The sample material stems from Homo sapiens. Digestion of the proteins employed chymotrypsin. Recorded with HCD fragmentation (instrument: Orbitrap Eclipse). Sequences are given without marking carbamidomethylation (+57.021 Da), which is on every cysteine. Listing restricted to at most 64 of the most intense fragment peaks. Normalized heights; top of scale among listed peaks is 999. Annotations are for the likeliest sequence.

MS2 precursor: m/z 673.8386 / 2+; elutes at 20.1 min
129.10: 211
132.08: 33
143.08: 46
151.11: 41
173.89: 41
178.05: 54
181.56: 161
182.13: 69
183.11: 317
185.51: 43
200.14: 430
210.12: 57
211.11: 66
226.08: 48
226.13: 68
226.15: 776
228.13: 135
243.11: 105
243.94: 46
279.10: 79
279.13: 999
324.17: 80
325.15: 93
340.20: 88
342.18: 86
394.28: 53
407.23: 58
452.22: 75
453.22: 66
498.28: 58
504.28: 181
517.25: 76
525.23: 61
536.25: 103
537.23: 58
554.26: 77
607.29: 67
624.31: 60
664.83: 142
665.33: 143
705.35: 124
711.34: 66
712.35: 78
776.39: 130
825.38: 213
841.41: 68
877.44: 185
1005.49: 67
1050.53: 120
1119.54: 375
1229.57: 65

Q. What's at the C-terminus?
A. Y = tyrosine.

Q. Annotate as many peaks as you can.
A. 279.13: y2; 226.15: internal PK; 200.14: a2; 1119.54: y10; 825.38: b8-H2O; 877.44: y8; 504.28: y4; 665.33: p-H2O^2+ M+1; 664.83: p-H2O^2+; 228.13: b2; 776.39: y7; 705.35: y6; 1050.53: b10-H2O; 243.11: internal NQ; 325.15: b3-NH3; 340.20: internal NPK; 342.18: b3; 324.17: b3-H2O; 554.26: b5-NH3; 452.22: b4-H2O; 211.11: b2-NH3; 711.34: b7-H2O; 624.31: b6-H2O; 407.23: y3; 210.12: b2-H2O

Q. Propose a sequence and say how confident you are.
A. QVNQTASNPKPY
Probability: 0.99

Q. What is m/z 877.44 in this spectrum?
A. Peak m/z 877.44 -> y8: the last 8 residues (TASNPKPY), charge 1+.

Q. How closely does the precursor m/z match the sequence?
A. We calculate m/z 673.8386, so the error is 0.0 ppm.

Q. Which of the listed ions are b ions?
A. b2 and b3.

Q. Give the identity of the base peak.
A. Peak at m/z 279.13, assigned y2: the last 2 residues (PY), charge 1+.